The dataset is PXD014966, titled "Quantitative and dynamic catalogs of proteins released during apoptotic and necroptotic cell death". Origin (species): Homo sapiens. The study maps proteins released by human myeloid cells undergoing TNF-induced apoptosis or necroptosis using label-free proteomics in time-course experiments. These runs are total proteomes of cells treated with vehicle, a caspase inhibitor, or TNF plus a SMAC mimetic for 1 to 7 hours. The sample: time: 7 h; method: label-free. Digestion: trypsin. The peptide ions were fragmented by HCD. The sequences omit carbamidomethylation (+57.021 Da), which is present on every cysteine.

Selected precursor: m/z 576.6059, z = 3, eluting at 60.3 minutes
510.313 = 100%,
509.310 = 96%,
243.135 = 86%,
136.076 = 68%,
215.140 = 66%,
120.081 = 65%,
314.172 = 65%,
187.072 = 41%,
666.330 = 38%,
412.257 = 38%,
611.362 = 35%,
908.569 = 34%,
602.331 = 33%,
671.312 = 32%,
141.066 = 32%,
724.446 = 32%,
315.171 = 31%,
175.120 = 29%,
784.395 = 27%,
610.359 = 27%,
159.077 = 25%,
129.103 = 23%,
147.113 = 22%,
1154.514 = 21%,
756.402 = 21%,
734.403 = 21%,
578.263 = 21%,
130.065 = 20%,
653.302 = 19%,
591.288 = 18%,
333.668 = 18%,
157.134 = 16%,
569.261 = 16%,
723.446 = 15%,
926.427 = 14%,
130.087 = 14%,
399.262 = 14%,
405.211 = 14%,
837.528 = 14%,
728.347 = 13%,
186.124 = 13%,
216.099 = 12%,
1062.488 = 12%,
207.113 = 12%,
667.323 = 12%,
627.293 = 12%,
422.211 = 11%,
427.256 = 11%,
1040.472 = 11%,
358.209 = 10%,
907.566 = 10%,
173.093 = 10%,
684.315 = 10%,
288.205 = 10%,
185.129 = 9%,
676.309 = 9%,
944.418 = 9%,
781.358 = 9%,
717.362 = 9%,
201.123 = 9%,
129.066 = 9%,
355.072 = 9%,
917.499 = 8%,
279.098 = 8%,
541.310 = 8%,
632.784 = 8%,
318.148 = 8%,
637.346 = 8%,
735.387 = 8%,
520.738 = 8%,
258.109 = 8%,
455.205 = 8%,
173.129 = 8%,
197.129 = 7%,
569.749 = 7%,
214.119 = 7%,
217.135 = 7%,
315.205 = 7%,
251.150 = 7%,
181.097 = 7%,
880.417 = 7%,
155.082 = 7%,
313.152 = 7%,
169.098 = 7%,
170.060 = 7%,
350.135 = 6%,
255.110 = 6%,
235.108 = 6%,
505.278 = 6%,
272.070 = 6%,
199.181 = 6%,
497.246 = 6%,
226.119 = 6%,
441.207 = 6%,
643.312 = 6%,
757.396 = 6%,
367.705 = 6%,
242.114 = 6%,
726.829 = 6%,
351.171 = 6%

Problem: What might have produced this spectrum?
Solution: DRPQSSIYDPFAGM[Oxidation]K 99%

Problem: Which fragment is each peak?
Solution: imm F at 120.081; y1-H2O at 129.103; y1-NH3 at 130.087; imm Y at 136.076; y1 at 147.113; b2-NH3 at 255.110; internal PQS at 313.152; y6²⁺ at 333.668; y3 at 351.171; y4-CH4SO at 358.209; y4 at 422.211; b4 at 497.246; y5-CH4SO at 505.278; y9-NH3²⁺ at 520.738; y6-CH4SO at 602.331; b6-H2O at 653.302; y6 at 666.330; b6 at 671.312; y7-CH4SO at 717.362; a7 at 756.402; y7 at 781.358; b7 at 784.395; y8-CH4SO at 880.417; y8 at 944.418; y9-NH3 at 1040.472; b9 at 1062.488
Likely also present: LEAIITPPPAK (2+, m/z 575.35): b2 at 243.135; b3 at 314.172; y3 at 315.205; y4 at 412.257; b4 at 427.256; y5 at 509.310; y6 at 610.359; y7 at 723.446; y9 at 907.566